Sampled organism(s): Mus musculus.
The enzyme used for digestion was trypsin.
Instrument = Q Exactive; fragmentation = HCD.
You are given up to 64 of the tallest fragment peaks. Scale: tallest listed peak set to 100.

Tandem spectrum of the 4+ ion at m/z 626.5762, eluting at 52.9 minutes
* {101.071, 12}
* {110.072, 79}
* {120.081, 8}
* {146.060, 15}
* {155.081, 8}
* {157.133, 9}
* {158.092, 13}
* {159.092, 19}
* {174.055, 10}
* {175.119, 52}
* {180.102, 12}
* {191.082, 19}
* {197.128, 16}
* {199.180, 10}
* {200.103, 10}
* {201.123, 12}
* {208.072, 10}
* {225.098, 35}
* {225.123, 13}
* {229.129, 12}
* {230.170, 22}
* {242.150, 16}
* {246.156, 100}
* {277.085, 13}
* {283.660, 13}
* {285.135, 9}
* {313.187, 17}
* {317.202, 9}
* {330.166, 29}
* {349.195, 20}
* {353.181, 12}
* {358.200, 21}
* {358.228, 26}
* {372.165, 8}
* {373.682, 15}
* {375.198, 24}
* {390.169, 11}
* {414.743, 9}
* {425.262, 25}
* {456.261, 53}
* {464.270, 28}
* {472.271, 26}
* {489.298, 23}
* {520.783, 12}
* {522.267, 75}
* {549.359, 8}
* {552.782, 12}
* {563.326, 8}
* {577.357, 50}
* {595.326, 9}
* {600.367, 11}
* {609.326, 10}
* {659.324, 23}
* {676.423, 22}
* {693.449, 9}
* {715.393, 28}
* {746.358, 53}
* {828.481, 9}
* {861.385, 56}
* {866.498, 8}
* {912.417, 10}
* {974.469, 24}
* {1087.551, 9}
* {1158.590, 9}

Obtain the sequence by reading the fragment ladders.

Neutral mass 2502.276 Da (precursor m/z 626.5762, 4+).

Take water plus a proton (19.018) as the start and read the y series from the C-terminus:
y1 175.119: +156.101 = R
y2 246.156: +71.037 = A
y3 375.198: +129.042 = E
y4 522.267: +147.069 = F
y5 659.324: +137.057 = H
y6 746.358: +87.034 = S
y7 861.385: +115.027 = D
y8 974.469: +113.084 = L/I
y9 1087.551: +113.082 = L/I
y10 1158.590: +71.039 = A
Step from the last y ion to MH+: 1344.69 = unidentified residues

b ions, from the N-terminus, starting at a proton (1.007):
b(n) 600.367: +599.360 = unidentified residues
b(n) 715.393: +115.026 = D
b(n) 828.481: +113.088 = L/I

Between the cleavages of b 828.481 and y 1158.590, by the precursor mass: 517.22 = unidentified residues

Sequence with mass gaps: [gap 599.360]DL[gap 517.22]ALLDSHFEAR. Any L could be I.

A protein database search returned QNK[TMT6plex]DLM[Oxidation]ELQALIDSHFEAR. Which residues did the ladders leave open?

QNK[TMT6plex] accounts for the 599.360 gap (calc. 599.359).
M[Oxidation]ELQ accounts for the 517.22 gap (calc. 517.221).
Whole peptide: calculated 2502.274 Da, measured 2502.276.

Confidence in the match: 99%
Fragment matches:
| m/z | ion |
|---|---|
| 175.119 | y1+ |
| 246.156 | y2+ |
| 375.198 | y3+ |
| 522.267 | y4+ |
| 659.324 | y5+ |
| 330.166 | y5++ |
| 746.358 | y6+ |
| 373.682 | y6++ |
| 861.385 | y7+ |
| 974.469 | y8+ |
| 1087.551 | y9+ |
| 1158.590 | y10+ |
| 600.367 | b3+ |
| 715.393 | b4+ |
| 358.200 | b4++ |
| 828.481 | b5+ |
| 414.743 | b5++ |
| 552.782 | b7++ |
| 609.326 | b8++ |
| 158.092 | y1-NH3+ |
| 229.129 | y2-NH3+ |
| 225.098 | b2-H2O+ |
| 349.195 | b4-H2O++ |
| 101.071 | a1+ |
| 200.103 | internal QA |
| 242.150 | internal LQ |
| 277.085 | internal M[Oxidation]E |
| 285.135 | internal HF |
| 313.187 | internal LQA |
| 372.165 | internal SHF |
| 390.169 | internal LM[Oxidation]E |
| 110.072 | immonium H |
| 120.081 | immonium F |
| 230.170 | whole tag |